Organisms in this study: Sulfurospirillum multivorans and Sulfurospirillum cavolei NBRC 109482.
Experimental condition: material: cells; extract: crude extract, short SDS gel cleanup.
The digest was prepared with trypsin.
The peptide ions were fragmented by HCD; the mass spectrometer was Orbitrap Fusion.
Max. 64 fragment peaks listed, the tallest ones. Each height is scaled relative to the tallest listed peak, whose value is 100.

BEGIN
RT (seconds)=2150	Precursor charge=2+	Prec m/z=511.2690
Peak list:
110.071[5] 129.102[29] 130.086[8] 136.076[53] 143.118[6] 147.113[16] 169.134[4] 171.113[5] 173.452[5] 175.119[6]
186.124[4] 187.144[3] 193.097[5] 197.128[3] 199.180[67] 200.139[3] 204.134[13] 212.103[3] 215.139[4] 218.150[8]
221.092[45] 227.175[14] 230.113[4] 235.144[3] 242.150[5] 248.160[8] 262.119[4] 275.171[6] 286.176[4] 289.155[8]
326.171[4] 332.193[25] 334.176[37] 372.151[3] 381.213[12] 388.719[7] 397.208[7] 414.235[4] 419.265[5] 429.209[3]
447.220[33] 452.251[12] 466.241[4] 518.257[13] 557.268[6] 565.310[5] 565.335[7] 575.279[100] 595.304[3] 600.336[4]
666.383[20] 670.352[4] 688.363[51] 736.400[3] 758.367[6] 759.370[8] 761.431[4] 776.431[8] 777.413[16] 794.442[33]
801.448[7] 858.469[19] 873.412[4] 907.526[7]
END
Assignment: YGLIGAN[+0.9840]GAGK [near certain, 99%]
Theoretical neutral mass: 1020.5240 Da
Order not fixed by the main ion series: none
Marked peaks: y_7 = 575.279, internal LI-CO = 199.180, Y immonium = 136.076, y_8 = 688.363, b_2 = 221.092, b_3 = 334.176, y_5 = 447.220, y_1-H2O = 129.102, y_4 = 332.193, y_10 = 858.469, y_1 = 147.113, internal LI = 227.175, y_6 = 518.257, y_2 = 204.134, y_1-NH3 = 130.086, y_9 = 801.448, y_3 = 275.171, internal GL-CO = 143.118, a_2 = 193.097, internal IGA = 242.150, internal GL = 171.113, y_2-H2O = 186.124